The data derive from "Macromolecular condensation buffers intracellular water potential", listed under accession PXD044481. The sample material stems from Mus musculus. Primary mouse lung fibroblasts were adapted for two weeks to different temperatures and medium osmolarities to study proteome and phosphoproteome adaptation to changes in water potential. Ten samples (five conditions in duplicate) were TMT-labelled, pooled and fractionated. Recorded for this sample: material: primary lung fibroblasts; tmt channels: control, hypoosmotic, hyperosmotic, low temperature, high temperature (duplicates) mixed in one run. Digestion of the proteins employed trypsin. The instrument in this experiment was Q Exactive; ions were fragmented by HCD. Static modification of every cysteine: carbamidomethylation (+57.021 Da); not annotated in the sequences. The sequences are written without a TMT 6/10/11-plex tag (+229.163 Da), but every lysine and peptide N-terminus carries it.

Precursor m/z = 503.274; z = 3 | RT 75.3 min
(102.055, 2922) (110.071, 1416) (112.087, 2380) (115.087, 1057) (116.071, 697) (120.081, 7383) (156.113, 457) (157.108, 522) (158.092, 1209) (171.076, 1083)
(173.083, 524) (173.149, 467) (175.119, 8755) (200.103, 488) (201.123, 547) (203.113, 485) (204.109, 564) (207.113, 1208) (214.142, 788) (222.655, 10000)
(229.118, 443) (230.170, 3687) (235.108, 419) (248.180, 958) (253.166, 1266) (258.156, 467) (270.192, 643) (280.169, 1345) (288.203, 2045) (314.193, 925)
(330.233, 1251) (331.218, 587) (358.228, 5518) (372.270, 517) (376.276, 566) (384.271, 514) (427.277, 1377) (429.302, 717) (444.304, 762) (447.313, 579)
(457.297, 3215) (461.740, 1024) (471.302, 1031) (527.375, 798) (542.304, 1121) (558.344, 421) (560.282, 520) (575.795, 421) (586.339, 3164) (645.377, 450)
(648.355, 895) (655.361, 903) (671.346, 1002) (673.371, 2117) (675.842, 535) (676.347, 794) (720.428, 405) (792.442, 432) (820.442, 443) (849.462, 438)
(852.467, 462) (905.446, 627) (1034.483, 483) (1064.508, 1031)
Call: QVESFEDLRR 0.99
Monoisotopic mass: 1506.7993 Da
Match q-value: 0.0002
Residues the ladder does not order: none
What each peak is:
m/z 102.055: imm. E
m/z 112.087: imm. R-NH3
m/z 120.081: imm. F
m/z 157.108: y1-H2O
m/z 158.092: y1-NH3
m/z 175.119: y1
m/z 201.123: VE-CO internal
m/z 207.113: SF-CO internal
m/z 214.142: y3-NH3++
m/z 222.655: y3++
m/z 229.118: VE internal
m/z 230.170: tag ion
m/z 235.108: SF internal
m/z 270.192: LR internal
m/z 280.169: y4++
m/z 314.193: y2-NH3
m/z 330.233: a1
m/z 331.218: y2
m/z 358.228: b1
m/z 427.277: y3-NH3
m/z 429.302: a2
m/z 444.304: y3
m/z 457.297: b2
m/z 461.740: y7++
m/z 542.304: y4-NH3
m/z 558.344: a3
m/z 575.795: y9++
m/z 586.339: b3
m/z 645.377: a4
m/z 655.361: b4-H2O
m/z 671.346: y5-NH3
m/z 673.371: b4
m/z 792.442: a5
m/z 820.442: b5
m/z 905.446: y7-NH3
m/z 1034.483: y8-NH3
m/z 1064.508: b7